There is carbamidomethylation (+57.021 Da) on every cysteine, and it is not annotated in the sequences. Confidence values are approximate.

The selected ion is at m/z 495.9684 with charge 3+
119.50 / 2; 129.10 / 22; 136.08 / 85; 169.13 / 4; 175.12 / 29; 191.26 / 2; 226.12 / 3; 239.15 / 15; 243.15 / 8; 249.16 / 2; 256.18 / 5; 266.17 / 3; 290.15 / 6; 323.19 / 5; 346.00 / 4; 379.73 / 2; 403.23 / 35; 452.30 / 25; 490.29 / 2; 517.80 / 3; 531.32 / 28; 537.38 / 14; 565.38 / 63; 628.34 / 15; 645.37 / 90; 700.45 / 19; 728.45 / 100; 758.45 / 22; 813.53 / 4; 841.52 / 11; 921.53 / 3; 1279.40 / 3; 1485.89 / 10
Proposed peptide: VRPVLYINKIDR
Estimated confidence: high, 99%
Chemical formula: C68H116N20O17; Mass error: +0.4 ppm; Explained intensity: 94%; Bonds covered: 9 of 11; Protein: Elongation factor 2 (fusA, A0A060HQK7); Location: 171-182; Protein's organism: Nitrososphaera viennensis; Neutral mass: 1484.883 Da
Peak identities:
- y1 +R, 175.12
- y2 +D, 290.15
- y3 +I, 403.23
- y4 +K, 531.32
- y4^2, 266.17
- y5 +N, 645.37
- y5^2, 323.19
- y6 +I, 758.45
- y6^2, 379.73
- y7 +Y, 921.53
- y8^2 +L, 517.80
- b2 +VR, 256.18
- b4 +PV, 452.30
- b5 +L, 565.38
- b6 +Y, 728.45
- b7 +I, 841.52
- y5-NH3, 628.34
- b2-NH3, 239.15
- a5, 537.38
- a6, 700.45
- a7, 813.53
- parent-NH3^3, 490.29
- parent, 1485.89
- int NK, 243.15
- Y immonium, 136.08

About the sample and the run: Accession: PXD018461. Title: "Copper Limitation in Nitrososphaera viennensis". The sample under study is from Nitrososphaera viennensis EN76. Proteolysis was carried out with trypsin. Tandem mass spectra were obtained on Q Exactive Plus. These are deconvoluted peaks, so an ion of higher charge, the precursor included, can appear at its 1+ m/z.